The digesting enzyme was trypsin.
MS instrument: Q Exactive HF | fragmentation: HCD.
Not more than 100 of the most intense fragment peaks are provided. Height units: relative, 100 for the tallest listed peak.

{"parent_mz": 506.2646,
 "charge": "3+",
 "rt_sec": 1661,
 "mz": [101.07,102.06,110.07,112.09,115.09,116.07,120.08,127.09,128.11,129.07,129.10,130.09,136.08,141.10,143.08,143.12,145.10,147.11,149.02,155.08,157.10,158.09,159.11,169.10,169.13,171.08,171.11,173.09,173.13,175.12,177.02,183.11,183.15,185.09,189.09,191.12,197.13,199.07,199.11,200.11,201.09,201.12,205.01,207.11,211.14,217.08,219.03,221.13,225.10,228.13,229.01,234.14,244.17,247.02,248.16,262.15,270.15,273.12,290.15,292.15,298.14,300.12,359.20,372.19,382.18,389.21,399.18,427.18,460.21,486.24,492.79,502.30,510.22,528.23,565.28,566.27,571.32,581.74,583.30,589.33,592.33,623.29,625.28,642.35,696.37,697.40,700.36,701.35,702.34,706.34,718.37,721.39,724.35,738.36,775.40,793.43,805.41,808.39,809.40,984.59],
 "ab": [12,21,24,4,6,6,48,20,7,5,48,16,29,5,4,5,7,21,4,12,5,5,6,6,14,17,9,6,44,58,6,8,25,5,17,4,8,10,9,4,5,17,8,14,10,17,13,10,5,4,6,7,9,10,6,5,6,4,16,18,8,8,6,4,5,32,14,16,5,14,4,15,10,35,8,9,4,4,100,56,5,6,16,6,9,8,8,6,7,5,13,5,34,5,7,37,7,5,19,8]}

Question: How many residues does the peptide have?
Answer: Residues: 14.

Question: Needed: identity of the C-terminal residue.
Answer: R, arginine.

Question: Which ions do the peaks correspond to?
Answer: 102.06 (immonium E); 110.07 (immonium H); 112.09 (immonium R-NH3); 158.09 (y1-NH3); 171.11 (a2); 175.12 (y1); 199.11 (b2); 200.11 (y3^2+); 262.15 (y2); 270.15 (b3); 292.15 (y5^2+); 298.14 (int PAE); 382.18 (y3-NH3); 399.18 (b4); 427.18 (int PAEE); 486.24 (y4); 510.22 (b5-H2O); 528.23 (b5); 565.28 (y5-H2O); 566.27 (y5-NH3); 583.30 (y5); 625.28 (b6); 706.34 (b7-H2O); 724.35 (b7); 793.43 (y7)

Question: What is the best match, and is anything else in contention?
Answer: TPAEEPVPLPSHSR (very high)

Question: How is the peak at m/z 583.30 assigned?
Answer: The ion observed at m/z 583.30 is y5. It represents the last 5 residues (PSHSR), charge 1+.

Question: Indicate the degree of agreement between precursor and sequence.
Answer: Calc. m/z 506.2633, error +2.5 ppm.

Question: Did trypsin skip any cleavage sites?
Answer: Missed sites: 0.